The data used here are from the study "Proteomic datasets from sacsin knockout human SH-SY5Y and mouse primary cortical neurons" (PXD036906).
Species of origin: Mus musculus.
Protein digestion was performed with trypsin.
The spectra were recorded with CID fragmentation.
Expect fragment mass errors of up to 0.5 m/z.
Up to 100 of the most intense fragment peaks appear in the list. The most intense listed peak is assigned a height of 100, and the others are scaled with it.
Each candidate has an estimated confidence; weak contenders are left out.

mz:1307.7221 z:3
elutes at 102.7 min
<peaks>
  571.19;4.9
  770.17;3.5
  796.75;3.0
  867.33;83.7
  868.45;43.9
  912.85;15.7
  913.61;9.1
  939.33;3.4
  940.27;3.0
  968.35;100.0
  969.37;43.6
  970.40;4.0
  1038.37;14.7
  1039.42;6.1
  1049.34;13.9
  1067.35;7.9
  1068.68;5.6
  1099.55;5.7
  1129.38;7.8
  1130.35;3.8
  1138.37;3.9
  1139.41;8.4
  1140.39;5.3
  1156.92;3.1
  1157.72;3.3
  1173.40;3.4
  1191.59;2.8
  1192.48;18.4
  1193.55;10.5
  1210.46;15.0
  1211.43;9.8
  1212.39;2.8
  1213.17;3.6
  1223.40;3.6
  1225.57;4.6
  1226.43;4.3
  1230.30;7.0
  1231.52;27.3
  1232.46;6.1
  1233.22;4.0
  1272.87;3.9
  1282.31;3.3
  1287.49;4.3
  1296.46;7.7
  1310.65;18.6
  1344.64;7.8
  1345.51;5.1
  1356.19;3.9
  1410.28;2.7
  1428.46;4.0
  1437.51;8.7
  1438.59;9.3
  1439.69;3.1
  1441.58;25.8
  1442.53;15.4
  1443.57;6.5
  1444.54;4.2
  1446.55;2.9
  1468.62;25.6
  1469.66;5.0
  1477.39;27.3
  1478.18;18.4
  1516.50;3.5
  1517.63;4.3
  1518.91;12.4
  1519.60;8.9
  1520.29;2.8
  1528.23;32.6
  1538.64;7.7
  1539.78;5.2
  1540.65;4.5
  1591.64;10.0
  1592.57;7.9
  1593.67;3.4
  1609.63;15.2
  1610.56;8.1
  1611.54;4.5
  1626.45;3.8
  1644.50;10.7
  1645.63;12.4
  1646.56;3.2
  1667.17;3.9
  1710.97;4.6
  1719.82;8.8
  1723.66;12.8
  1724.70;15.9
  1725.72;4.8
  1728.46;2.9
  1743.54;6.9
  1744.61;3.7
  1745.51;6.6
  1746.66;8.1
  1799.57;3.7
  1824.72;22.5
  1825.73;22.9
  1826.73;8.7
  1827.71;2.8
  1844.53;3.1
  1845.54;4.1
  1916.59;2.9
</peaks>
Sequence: (tmt)-AQVVLQAVTAVQTANTPLSGTTVSESAVTPAQSPVLR (confidence 99%)
Elemental formula: C167[13C]4H291N46[15N]O57 | Precursor error: +0.6 ppm | Bond coverage: 20 of 36 | Protein match: Polypyrimidine tract-binding protein 2 (Ptbp2, Q91Z31)
Fragment assignments: 571.19 -> y5 | 770.17 -> y7 | 867.33 -> y8 | 868.45 -> y8 M+1 | 912.85 -> b16^2 | 939.33 -> b7 | 968.35 -> y9 | 969.37 -> y9 M+1 | 1038.37 -> b8 | 1039.42 -> b8 M+1 | 1049.34 -> y10-18 or y21^2 | 1067.35 -> y10 | 1099.55 -> y22^2 | 1138.37 -> y11 | 1139.41 -> b9 | 1192.48 -> b10-18 or y24^2 | 1210.46 -> b10 | 1211.43 -> b10 M+1 | 1225.57 -> y12 | 1226.43 -> y12 M+1 | 1231.52 -> b23-18^2 | 1356.19 -> y27^2 | 1437.51 -> b12 | 1438.59 -> b12 M+1 | 1441.58 -> y14 | 1442.53 -> y14 M+1 | 1477.39 -> b28^2 | 1528.23 -> b29^2 | 1538.64 -> b13 | 1539.78 -> b13 M+1 | 1591.64 -> b14-18 or y32^2 | 1609.63 -> b14 | 1610.56 -> b14 M+1 | 1719.82 -> b33^2 | 1723.66 -> b15 | 1724.70 -> y17-18 | 1746.66 -> y35^2 | 1799.57 -> y18 | 1824.72 -> b16 | 1825.73 -> b16 M+1